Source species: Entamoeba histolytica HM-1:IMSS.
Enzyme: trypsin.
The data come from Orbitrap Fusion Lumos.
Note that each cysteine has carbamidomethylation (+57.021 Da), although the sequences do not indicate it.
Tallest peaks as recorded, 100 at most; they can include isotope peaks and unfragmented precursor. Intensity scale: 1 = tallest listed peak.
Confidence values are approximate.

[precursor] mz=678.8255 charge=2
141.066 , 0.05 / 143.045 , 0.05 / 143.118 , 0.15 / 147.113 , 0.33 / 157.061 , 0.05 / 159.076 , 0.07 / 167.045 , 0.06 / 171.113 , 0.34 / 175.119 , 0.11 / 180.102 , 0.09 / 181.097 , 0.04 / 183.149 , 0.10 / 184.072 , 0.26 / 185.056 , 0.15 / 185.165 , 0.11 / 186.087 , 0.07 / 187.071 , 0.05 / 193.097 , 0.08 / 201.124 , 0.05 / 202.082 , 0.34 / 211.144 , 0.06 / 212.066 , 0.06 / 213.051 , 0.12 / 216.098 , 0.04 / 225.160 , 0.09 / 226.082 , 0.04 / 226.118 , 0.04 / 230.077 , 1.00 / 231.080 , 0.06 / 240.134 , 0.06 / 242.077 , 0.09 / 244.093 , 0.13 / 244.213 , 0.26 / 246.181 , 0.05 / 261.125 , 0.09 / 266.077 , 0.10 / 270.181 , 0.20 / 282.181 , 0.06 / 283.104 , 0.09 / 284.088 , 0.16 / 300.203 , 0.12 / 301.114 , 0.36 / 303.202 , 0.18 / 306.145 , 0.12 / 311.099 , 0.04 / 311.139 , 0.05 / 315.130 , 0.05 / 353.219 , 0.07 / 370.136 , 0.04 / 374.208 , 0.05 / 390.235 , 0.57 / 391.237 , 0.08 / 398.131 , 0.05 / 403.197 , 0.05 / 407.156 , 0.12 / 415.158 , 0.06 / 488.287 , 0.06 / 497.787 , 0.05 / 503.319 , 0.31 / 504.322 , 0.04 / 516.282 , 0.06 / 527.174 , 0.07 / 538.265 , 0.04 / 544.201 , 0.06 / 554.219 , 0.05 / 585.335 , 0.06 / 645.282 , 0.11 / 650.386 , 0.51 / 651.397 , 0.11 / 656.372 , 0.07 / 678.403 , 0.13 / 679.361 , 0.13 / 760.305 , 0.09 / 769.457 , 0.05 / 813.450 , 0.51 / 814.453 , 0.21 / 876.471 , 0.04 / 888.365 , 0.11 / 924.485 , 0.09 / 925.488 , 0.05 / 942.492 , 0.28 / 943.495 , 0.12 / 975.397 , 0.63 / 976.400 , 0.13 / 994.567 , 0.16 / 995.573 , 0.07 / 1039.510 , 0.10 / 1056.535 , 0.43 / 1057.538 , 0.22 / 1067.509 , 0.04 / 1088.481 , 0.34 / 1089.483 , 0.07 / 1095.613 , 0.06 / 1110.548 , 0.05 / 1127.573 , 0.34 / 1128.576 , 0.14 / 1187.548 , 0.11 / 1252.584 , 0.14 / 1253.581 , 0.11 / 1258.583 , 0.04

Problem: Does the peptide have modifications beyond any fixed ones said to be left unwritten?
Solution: No, nothing to report.

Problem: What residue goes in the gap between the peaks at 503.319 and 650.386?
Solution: They sit 147.067 apart, and that matches phenylalanine (F) (residue mass 147.068).

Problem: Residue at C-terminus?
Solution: Lysine (K).

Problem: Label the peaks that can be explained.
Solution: 147.113: y1+, 246.181: y2+, 303.202: y3+, 390.235: y4+, 503.319: y5+, 650.386: y6+, 813.450: y7+, 942.492: y8+, 1056.535: y9+, 1127.573: y10+, 230.077: b2+, 301.114: b3+, 415.158: b4+, 544.201: b5+, 924.485: y8-H2O+, 1039.510: y9-NH3+, 1110.548: y10-NH3+, 212.066: b2-H2O+, 213.051: b2-NH3+, 283.104: b3-H2O+, 284.088: b3-NH3+, 398.131: b4-NH3+, 527.174: b5-NH3+, 202.082: a2+, 159.076: internal-DA-CO, 186.087: internal-AN, 187.071: internal-DA, 201.124: internal-IS, 216.098: internal-NE-CO, 226.082: internal-NE-H2O, 244.093: internal-NE, 311.139: internal-YF, 315.130: internal-ANE, 407.156: internal-NEY, 231.080: b2+ isotope, 391.237: y4+ isotope, 504.322: y5+ isotope, 814.453: y7+ isotope, 925.488: y8-H2O+ isotope, 943.495: y8+ isotope, 1057.538: y9+ isotope, 1128.576: y10+ isotope

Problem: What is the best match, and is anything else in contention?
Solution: NDANEYFISGVK, 99%

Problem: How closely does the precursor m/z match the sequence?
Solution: A theoretical m/z of 678.8251 puts the error at +0.5 ppm.

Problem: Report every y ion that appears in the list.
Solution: y1, y2, y3, y4, y5, y6, y7, y8, y9 and y10.

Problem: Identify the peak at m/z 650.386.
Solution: Peak m/z 650.386 -> y6+: the last 6 residues (FISGVK), charge 1+.

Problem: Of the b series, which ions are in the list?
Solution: b2, b3, b4 and b5.